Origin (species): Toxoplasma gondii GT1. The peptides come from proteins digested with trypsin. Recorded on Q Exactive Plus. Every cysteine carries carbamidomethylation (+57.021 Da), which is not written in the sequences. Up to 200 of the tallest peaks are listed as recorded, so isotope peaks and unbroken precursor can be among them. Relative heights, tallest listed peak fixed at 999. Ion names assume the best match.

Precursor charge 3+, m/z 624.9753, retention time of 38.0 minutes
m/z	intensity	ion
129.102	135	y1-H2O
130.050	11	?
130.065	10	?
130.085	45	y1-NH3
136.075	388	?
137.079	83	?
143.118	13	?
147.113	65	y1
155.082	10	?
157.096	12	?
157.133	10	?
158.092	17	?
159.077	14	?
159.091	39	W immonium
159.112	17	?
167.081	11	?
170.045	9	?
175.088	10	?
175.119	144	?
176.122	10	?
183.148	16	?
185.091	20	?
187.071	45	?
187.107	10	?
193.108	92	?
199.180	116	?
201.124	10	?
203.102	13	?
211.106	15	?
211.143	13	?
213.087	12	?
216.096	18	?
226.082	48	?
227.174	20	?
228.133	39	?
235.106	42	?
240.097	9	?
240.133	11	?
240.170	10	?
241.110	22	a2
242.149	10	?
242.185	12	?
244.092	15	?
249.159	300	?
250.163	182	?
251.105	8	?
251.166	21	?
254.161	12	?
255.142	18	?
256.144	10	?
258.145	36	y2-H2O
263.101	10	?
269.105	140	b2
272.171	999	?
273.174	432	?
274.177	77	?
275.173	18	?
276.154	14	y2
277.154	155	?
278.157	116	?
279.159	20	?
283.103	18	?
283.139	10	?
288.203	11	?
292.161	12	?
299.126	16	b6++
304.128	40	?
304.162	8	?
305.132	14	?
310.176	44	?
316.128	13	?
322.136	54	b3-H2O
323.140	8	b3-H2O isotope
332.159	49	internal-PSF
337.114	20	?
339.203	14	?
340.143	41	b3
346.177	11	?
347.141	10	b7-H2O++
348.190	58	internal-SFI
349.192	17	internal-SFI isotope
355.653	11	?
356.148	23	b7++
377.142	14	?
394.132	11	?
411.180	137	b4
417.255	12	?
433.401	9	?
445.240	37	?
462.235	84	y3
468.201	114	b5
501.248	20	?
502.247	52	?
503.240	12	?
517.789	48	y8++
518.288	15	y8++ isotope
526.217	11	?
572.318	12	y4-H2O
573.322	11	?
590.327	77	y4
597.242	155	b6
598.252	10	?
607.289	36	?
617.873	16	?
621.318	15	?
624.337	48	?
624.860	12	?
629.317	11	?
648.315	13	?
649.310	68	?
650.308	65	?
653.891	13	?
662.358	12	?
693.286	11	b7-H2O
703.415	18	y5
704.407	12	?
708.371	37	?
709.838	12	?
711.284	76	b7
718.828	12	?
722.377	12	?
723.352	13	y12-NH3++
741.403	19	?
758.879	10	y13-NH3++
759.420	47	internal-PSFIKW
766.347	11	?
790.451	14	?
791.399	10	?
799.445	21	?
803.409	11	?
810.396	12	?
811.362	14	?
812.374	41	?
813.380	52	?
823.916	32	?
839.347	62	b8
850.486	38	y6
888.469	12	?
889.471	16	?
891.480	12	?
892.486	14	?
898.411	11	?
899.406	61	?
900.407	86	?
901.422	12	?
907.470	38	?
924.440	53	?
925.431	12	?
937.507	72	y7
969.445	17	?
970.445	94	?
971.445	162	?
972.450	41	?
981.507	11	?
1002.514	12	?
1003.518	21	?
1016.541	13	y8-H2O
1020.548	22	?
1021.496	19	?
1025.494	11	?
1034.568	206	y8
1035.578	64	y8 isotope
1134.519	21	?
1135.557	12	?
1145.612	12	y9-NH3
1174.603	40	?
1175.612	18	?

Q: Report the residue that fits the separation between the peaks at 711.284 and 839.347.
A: The gap amounts to 128.063; the matching residue is glutamine (Q) at residue mass 128.059.

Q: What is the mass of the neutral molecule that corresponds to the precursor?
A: 1871.904 Da, calculated as (m/z − 1.00728) × 3.

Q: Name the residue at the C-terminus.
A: K = lysine.

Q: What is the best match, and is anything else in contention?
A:
1) HMAAGENQPSFIKWEK (99%)

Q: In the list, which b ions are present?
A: b2, b3, b4, b5, b6, b7 and b8.

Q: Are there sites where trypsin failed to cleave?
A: Missed cleavage count: 1; located after K13.

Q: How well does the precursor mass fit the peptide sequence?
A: Using the theoretical m/z of 624.9736, one obtains an error of +2.8 ppm.

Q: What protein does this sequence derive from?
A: Nucleoside-triphosphatase 1 (NTP3, Q27893), residues 570 to 585; the same sequence is also encoded elsewhere (other genes: 3).